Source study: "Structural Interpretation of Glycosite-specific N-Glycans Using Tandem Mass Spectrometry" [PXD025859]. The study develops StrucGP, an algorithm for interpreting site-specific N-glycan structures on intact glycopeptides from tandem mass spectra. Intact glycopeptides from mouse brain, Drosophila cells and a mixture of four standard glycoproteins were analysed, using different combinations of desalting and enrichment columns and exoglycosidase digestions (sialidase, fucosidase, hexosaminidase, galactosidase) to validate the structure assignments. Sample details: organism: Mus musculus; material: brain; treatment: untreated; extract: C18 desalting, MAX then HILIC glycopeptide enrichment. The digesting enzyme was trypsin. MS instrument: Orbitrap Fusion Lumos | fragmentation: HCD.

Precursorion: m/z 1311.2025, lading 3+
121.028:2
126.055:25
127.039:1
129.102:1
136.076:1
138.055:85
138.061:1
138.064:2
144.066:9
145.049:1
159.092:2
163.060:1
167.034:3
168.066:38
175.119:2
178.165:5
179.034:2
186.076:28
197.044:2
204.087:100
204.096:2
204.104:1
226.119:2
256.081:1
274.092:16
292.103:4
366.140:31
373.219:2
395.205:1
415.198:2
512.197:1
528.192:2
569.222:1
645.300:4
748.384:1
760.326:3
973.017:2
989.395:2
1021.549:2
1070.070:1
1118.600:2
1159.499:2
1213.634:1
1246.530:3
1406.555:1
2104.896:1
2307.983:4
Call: LDWLGNC[Carbamidomethyl]SGLNDDSYGYR carrying about 1826 Da of N-glycan of unsettled composition, taking the precursor as the M+1 isotope peak (confidence 0.90)
Measured neutral mass: 3930.586 Da
Explained peaks: y_1 = 175.119 | y_3 = 395.205 | y_5 = 645.300 | y_6 = 760.326 | y_8 = 989.395 | y_10 = 1159.499 | y_11 = 1246.530 | y_12 = 1406.555 | b_3 = 415.198 | HexNAc fragment oxonium = 138.055 | HexNAc fragment oxonium = 144.066 | HexNAc-2H2O oxonium = 168.066 | HexNAc-H2O oxonium = 186.076 | HexNAc oxonium = 204.087 | HexHexNAc oxonium = 366.140 | Hex2HexNAc oxonium = 528.192 | Y0 = 2104.896 | Y1 = 2307.983 | imm Y = 136.076 | imm W = 159.092